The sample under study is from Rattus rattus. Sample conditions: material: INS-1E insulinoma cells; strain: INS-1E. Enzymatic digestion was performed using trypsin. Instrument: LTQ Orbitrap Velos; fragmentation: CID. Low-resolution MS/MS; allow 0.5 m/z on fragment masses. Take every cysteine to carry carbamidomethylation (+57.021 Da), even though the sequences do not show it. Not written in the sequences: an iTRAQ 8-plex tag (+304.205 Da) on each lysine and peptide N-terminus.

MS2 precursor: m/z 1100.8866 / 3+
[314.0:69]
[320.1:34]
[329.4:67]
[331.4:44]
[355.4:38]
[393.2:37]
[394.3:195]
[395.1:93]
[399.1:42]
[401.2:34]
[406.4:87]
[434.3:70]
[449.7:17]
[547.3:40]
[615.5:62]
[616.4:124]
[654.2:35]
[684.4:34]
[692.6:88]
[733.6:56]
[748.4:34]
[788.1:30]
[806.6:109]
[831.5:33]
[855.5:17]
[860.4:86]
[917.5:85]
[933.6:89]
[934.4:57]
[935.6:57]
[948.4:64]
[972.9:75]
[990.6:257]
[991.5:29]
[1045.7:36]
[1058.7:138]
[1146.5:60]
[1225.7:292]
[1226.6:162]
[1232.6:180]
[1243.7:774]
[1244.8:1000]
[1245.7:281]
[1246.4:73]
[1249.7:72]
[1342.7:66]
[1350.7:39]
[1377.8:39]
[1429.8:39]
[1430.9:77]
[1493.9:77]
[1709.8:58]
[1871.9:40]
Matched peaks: 547.3 = y5; 733.6 = y7; 933.6 = y9; 990.6 = y10; 1146.5 = y12; 1243.7 = y13; 1342.7 = y14; 1429.8 = y15; 434.3 = b1; 860.4 = b5; 1871.9 = b13; 616.4 = y6-H2O; 1225.7 = y13-H2O; 788.1 = y16-H2O 2+; 406.4 = a1; 934.4 = y9 M+1; 991.5 = y10 M+1; 1226.6 = y13-H2O M+1
Leading candidate: EEEPAEFQIDDTYSVPGVGTVVSGTTLR
ID confidence: fairly high
Chemical formula: C137[13C]7H226N35[15N]O52 | Calculated mass: 3299.6352 Da | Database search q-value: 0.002 | Source protein: GTP-binding protein 1 (Gtpbp1, D2XV59) | Order not fixed by the main ion series: E2-A5, E6-Y13, G17-V18, T20-V21, V22-S23, G24-R28